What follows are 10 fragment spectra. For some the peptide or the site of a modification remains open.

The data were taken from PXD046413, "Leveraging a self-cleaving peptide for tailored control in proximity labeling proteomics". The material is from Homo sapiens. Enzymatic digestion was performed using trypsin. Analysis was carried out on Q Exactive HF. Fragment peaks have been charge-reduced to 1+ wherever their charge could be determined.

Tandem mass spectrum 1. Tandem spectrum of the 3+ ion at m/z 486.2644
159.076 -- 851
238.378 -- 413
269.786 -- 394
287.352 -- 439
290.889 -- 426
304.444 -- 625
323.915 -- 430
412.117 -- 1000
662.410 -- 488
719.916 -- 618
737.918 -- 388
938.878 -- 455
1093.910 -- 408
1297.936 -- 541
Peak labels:
- 662.41: y6
- 159.08: b2
Match: GTDEVPVPPPVPPR, about even, 60%; else anything else, about even, 40%
Observed mass: 1455.771 Da

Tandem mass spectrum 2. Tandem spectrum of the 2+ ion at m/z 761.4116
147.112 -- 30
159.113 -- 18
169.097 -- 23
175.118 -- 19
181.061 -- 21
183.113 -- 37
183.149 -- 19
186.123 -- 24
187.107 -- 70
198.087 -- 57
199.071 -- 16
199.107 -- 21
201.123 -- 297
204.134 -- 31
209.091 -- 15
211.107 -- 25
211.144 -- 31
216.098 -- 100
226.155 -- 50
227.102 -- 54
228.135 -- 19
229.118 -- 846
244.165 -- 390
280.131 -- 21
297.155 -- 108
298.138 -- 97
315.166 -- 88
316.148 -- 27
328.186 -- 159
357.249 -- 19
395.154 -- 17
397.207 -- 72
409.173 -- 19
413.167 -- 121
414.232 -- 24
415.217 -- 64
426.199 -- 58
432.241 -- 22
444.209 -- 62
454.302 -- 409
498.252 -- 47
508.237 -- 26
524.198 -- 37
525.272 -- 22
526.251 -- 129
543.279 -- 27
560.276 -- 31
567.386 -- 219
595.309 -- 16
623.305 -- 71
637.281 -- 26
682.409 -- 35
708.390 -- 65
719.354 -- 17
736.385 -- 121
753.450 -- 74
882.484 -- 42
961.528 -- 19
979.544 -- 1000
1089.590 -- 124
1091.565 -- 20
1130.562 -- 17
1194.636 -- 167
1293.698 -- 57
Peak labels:
- 147.11: y1
- 244.17: y2
- 357.25: y3
- 454.30: y4
- 567.39: y5
- 682.41: y6
- 753.45: y7
- 882.48: y8
- 979.54: y9
- 1194.64: y11
- 1293.70: y12
- 229.12: b2
- 328.19: b3
- 415.22: b4
- 543.28: b5
- 226.16: y2-H2O
- 961.53: y9-H2O
- 1089.59: y10-H2O
- 211.11: b2-H2O
- 397.21: b4-H2O
- 526.25: b5-NH3
- 623.31: b6-NH3
- 201.12: a2
- 159.11: VS-CO internal
- 169.10: VS-H2O internal
- 183.15: LP-CO internal
- 187.11: VS internal
- 198.09: SQ-H2O internal
- 199.11: PE-CO internal
- 209.09: PE-H2O internal
- 211.14: LP internal
- 216.10: SQ internal
- 227.10: PE internal
- 280.13: PEA-H2O internal
- 297.16: VSQ-H2O internal
- 298.14: PEA internal
- 315.17: VSQ internal
- 316.15: EVS internal
- 413.17: PEAD internal
- 426.20: QPEA internal
- 444.21: EVSQ internal
Match: VEVSQPEADLPLPK, almost certain, 99%
Modifications: none; Mass error: +0.0 ppm; Share of listed intensity explained: 88%; Protein match: Protein AHNAK2 (AHNAK2, Q8IVF2); Observed mass: 1520.809 Da

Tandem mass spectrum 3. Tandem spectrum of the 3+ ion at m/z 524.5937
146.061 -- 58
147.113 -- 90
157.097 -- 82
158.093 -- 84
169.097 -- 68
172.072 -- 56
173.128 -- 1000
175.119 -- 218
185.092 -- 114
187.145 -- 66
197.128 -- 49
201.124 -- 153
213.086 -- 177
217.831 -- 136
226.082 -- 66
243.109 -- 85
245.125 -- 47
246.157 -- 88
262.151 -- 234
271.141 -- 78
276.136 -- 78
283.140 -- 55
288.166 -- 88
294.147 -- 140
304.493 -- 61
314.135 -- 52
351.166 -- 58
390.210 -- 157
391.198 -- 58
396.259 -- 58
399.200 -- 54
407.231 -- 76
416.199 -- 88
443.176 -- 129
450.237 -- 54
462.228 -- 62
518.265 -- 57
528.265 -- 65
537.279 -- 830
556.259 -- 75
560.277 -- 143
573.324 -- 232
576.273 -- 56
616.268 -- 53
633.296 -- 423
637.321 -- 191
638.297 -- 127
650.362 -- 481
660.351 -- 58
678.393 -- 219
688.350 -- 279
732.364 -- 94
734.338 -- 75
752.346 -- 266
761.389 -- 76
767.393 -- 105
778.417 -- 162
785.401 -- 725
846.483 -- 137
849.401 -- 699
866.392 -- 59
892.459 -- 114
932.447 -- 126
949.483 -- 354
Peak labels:
- 175.12: y1
- 262.15: y2
- 390.21: y3
- 537.28: y4
- 276.14: b2
- 660.35: b5
- 158.09: y1-NH3
- 245.13: y2-NH3
Match: M[+15.9949]KQKQEVM[+15.9949]FQSR, almost certain, 99%
Modifications: oxidation on M1 and oxidation on M8; Mass error: -0.2 ppm; Share of listed intensity explained: 16%; Protein match: Putative uncharacterized protein encoded by LINC00615 (LINC00615, Q96LM1); Observed mass: 1570.759 Da

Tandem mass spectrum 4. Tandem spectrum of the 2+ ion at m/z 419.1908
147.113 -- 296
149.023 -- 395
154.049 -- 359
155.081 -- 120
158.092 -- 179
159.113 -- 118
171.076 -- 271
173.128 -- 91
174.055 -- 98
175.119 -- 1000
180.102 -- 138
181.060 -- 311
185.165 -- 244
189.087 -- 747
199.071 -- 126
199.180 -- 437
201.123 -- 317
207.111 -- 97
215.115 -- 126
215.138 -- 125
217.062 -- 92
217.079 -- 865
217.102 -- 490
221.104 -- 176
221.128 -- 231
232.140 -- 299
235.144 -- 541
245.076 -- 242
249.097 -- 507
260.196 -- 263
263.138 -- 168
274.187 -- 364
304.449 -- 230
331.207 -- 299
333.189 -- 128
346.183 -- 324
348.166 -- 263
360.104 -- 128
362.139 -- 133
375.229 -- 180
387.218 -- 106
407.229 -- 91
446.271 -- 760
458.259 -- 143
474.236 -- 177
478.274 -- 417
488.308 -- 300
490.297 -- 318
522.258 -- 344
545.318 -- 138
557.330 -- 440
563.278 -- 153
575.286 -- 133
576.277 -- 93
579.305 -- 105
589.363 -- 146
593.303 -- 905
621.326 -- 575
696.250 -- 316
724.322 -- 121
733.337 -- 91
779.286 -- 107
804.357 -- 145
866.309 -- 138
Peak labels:
- 175.12: y1
- 232.14: y2
- 331.21: y3
- 478.27: y4
- 593.30: y5
- 245.08: b2
- 360.10: b3
- 158.09: y1-NH3
- 215.12: y2-NH3
- 576.28: y5-NH3
- 217.08: a2
Match: DEDFVGR, almost certain, 98%
Modifications: none; Mass error: +0.7 ppm; Share of listed intensity explained: 26%; Protein match: NEDD4 family-interacting protein 1 (NDFIP1, Q9BT67); Observed mass: 836.367 Da

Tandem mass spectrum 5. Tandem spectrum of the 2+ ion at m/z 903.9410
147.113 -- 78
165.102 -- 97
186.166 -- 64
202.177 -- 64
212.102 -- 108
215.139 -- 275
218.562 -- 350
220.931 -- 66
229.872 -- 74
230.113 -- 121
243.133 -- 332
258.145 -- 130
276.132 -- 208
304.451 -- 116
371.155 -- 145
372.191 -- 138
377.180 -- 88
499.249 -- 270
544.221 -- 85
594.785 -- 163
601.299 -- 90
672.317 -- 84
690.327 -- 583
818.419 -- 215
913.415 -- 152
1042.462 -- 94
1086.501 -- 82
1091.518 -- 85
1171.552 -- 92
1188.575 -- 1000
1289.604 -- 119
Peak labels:
- 147.11: y1
- 690.33: y6
- 818.42: y7
- 1091.52: y10
- 1188.58: y11
- 594.79: y11++
- 1289.60: y12
- 243.13: b2
- 258.15: y2-H2O
- 672.32: y6-H2O
- 1171.55: y11-NH3
- 372.19: b3-H2O
- 601.30: b5-H2O
- 215.14: a2
- 212.10: QT-H2O internal
- 230.11: QT internal
- 276.13: FQ internal
- 371.16: PGTD internal
- 377.18: FQT internal
- 499.25: PGTDK internal
- 544.22: PTTDE internal
Match: ELFQTPGTDKPTTDEK, highly likely, 90%
Modifications: none; Mass error: -0.5 ppm; Share of listed intensity explained: 79%; Protein match: Proliferation marker protein Ki-67 (MKI67, P46013); Observed mass: 1805.867 Da

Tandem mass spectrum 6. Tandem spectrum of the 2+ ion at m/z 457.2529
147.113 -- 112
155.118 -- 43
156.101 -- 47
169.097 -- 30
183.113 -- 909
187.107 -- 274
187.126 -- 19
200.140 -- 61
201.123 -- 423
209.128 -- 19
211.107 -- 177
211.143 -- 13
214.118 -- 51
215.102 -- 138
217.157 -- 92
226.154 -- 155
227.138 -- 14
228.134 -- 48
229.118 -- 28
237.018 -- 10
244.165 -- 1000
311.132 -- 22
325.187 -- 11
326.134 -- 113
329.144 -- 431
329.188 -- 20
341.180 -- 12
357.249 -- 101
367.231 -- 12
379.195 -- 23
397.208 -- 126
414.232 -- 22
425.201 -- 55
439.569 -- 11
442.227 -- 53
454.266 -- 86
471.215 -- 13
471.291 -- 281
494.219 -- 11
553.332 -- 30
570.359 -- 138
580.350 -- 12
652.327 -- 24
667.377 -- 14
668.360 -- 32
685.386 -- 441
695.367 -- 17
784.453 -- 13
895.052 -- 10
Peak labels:
- 147.11: y1
- 244.17: y2
- 357.25: y3
- 471.29: y4
- 570.36: y5
- 685.39: y6
- 784.45: y7
- 229.12: b2
- 226.15: y2-H2O
- 227.14: y2-NH3
- 454.27: y4-NH3
- 553.33: y5-NH3
- 667.38: y6-H2O
- 668.36: y6-NH3
- 211.11: b2-H2O
- 326.13: b3-H2O
- 425.20: b4-H2O
- 652.33: b6-H2O
- 201.12: a2
- 187.11: VD-CO internal
- 200.14: NL-CO internal
- 211.14: LP internal
- 214.12: VN internal
- 215.10: VD internal
- 228.13: NL internal
- 325.19: NLP internal
- 329.14: DVN internal
- 442.23: DVNL internal
Match: EVDVNLPK, almost certain, 99%
Modifications: none; Mass error: -0.4 ppm; Share of listed intensity explained: 74%; Protein match: Neuroblast differentiation-associated protein AHNAK (AHNAK, Q09666); Observed mass: 912.491 Da

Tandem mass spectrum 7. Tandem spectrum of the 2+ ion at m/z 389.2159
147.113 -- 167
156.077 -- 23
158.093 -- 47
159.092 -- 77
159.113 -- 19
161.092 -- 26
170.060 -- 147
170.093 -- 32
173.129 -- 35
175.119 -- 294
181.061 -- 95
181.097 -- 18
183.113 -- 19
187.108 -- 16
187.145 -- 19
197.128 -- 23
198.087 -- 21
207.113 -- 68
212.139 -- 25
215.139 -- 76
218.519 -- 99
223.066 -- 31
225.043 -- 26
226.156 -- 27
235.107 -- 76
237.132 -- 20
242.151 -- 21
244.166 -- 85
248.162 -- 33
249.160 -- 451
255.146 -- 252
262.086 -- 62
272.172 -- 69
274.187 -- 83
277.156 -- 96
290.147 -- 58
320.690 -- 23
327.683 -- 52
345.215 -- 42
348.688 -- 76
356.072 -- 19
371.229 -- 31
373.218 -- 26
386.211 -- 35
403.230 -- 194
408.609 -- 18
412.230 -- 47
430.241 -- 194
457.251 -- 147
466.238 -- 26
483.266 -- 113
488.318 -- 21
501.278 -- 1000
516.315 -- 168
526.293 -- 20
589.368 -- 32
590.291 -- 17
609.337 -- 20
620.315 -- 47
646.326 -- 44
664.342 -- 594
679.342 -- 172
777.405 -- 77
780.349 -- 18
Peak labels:
- 175.12: y1
- 272.17: y2
- 373.22: y3
- 430.24: y4
- 501.28: y5
- 664.34: y6
- 277.16: b2
- 158.09: y1-NH3
- 255.15: y2-NH3
- 412.23: y4-H2O
- 207.11: y4-NH3++
- 483.27: y5-H2O
- 646.33: y6-H2O
- 249.16: a2
- 235.11: YA internal
Match: IYAGTPR, almost certain, 99%
Modifications: none; Mass error: -1.1 ppm; Share of listed intensity explained: 56%; Protein match: Nuclear pore complex protein Nup155 (NUP155, O75694); Observed mass: 776.417 Da

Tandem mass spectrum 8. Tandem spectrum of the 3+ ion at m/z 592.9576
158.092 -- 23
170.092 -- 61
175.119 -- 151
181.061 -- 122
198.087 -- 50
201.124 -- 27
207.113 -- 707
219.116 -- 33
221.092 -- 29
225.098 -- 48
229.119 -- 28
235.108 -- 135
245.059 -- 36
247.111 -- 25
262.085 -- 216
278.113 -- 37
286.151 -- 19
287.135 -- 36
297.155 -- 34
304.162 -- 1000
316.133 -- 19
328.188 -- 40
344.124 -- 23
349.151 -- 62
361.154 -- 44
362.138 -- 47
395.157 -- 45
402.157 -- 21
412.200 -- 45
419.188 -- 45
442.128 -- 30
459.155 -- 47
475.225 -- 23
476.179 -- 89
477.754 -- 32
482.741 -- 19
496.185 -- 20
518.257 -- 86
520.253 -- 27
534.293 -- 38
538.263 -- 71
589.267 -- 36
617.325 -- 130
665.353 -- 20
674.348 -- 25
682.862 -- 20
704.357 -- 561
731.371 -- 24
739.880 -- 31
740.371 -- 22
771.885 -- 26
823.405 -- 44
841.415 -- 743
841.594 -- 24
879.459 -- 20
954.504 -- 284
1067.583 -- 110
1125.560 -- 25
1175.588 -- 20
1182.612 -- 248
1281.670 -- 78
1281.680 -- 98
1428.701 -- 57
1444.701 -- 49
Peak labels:
- 175.12: y1
- 304.16: y2
- 419.19: y3
- 518.26: y4
- 617.33: y5
- 704.36: y6
- 841.42: y7
- 954.50: y8
- 477.75: y8++
- 1067.58: y9
- 534.29: y9++
- 1182.61: y10
- 1281.68: y11
- 771.89: y13++
- 235.11: b2
- 349.15: b3
- 496.19: b4
- 158.09: y1-NH3
- 286.15: y2-H2O
- 287.14: y2-NH3
- 402.16: y3-NH3
- 823.41: y7-H2O
- 739.88: y13-CH4SO++
- 207.11: a2
- 201.12: DI-CO internal
- 219.12: M[+15.9949]V-CO internal
- 225.10: HS internal
- 229.12: DI internal
- 247.11: M[+15.9949]V internal
- 262.09: NM[+15.9949] internal
- 278.11: YN internal
- 328.19: VDI internal
- 361.15: NM[+15.9949]V internal
- 362.14: M[+15.9949]VD internal
- 475.23: M[+15.9949]VDI internal
- 476.18: NM[+15.9949]VD internal
Match: AYNM[+15.9949]VDIIHSVVDER, almost certain, 99%
Modifications: oxidation on M4; Mass error: -0.1 ppm; Share of listed intensity explained: 83%; Protein match: Propionyl-CoA carboxylase beta chain, mitochondrial (PCCB, P05166); Observed mass: 1775.851 Da

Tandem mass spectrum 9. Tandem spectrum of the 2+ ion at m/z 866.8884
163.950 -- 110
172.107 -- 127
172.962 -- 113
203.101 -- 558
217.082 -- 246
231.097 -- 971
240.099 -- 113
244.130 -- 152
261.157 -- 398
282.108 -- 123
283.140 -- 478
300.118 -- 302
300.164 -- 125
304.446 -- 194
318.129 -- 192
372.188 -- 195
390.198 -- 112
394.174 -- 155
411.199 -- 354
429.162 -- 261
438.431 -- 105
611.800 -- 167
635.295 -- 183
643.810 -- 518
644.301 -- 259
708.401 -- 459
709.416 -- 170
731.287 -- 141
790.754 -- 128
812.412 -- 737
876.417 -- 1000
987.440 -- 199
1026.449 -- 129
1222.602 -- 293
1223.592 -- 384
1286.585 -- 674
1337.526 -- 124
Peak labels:
- 261.16: y2
- 390.20: y3
- 876.42: y7
- 1286.59: y11
- 643.81: y11++
- 231.10: b2
- 318.13: b3
- 244.13: y2-NH3
- 372.19: y3-H2O
- 812.41: y7-CH4SO
- 987.44: y8-NH3
- 1222.60: y11-CH4SO
- 635.30: y11-NH3++
- 300.12: b3-H2O
- 429.16: b4-H2O
- 203.10: a2
- 217.08: ES internal
- 283.14: PGQ internal
- 411.20: PGQQ internal
Match: TESEPGQQPM[+15.9949]ELENK, highly likely, 90%
Modifications: oxidation on M10; Mass error: +0.1 ppm; Share of listed intensity explained: 71%; Protein match: FAST kinase domain-containing protein 5, mitochondrial (FASTKD5, Q7L8L6); Observed mass: 1731.762 Da

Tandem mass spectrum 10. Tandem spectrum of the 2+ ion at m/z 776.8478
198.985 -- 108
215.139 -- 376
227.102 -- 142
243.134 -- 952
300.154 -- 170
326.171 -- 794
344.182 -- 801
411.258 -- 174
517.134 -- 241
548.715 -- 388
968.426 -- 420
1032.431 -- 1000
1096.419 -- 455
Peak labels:
- 1096.42: y9
- 548.72: y9++
- 243.13: b2
- 344.18: b3
- 1032.43: y9-CH4SO
- 326.17: b3-H2O
- 215.14: a2
- 227.10: PE internal
Match: LETLPEEM[+15.9949]GDM[+15.9949]QK, highly likely, 90%
Modifications: oxidation on M8 and oxidation on M11; Mass error: +0.9 ppm; Share of listed intensity explained: 82%; Protein match: Erbin (ERBIN, Q96RT1); Observed mass: 1551.681 Da